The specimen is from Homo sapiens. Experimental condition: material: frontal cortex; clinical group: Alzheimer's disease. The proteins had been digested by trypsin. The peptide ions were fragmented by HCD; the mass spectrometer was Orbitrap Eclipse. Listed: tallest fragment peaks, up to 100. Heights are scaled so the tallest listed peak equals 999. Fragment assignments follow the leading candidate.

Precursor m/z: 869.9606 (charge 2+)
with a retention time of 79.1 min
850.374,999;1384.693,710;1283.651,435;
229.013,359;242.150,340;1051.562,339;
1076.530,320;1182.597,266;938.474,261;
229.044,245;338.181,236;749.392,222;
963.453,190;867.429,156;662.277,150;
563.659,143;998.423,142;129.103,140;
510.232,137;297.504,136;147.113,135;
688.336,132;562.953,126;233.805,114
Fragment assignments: y1 = 147.113, y8 = 867.429, y9 = 938.474, y10 = 1051.562, y11 = 1182.597, y12 = 1283.651, y13 = 1384.693, y14(2+) = 749.392, b3 = 242.150, y1-18 = 129.103
Top candidate: GAILTTMLATRN[Deamidated]FSGGK (0.90)
PTMs: deamidation on N12
Precursor error: -1.0 ppm
Matched intensity: 47%
Backbone bonds with an ion: 8 of 16
Source protein: Calcium/calmodulin-dependent protein kinase type II subunit alpha (CAMK2A, Q9UQM7)
Organism: Homo sapiens
Observed mass: 1737.907 Da
Order not fixed by the main ion series: G1-I3, T10-G16